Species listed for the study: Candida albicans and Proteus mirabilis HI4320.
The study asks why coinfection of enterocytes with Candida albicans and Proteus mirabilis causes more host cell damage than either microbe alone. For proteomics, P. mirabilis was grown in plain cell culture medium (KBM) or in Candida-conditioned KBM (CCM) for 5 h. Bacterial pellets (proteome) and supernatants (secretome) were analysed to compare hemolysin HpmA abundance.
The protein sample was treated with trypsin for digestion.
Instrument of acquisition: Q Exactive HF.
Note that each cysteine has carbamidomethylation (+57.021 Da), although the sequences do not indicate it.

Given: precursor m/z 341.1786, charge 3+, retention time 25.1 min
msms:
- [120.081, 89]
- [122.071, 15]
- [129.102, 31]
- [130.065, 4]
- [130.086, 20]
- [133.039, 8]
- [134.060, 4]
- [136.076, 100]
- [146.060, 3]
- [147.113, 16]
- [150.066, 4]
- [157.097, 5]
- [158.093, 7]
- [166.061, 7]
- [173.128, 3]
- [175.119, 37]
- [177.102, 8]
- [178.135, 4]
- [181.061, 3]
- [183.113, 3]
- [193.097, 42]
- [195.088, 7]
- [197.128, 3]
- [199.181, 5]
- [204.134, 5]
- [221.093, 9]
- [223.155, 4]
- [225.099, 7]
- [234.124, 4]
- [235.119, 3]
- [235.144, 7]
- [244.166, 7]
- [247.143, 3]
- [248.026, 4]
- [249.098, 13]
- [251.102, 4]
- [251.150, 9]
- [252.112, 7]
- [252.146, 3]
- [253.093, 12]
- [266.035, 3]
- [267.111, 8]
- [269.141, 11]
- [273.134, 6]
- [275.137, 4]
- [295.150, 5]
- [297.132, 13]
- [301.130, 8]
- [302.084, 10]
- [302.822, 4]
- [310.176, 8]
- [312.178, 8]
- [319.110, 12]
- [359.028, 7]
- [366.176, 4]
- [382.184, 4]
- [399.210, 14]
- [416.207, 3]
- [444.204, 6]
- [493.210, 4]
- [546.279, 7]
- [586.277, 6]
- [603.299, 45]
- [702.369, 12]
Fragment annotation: 120.08 is imm. F, 129.10 is a2, 136.08 is imm. Y, 157.10 is b2, 158.09 is y1-NH3, 175.12 is y1, 193.10 is internal GY-CO, 221.09 is internal GY, 225.10 is internal SH, 295.15 is y2-NH3, 312.18 is y2, 382.18 is y3-NH3, 399.21 is y3, 546.28 is y4, 586.28 is y5-NH3, 603.30 is y5, 702.37 is y6
Candidate: VGYVGFSHR
Probability: 99%
Elemental formula: C47H68N14O12
Calculated monoisotopic mass: 1020.5141 Da
Error: -0.1 ppm
Intensity explained: 58%
Bonds covered: 7 of 8
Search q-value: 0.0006
Source protein: Outer membrane protein (PMI0044, B4F2Y0)
Species: Proteus mirabilis
Neutral mass: 1020.514 Da
Stretches of unproven order: V1-G2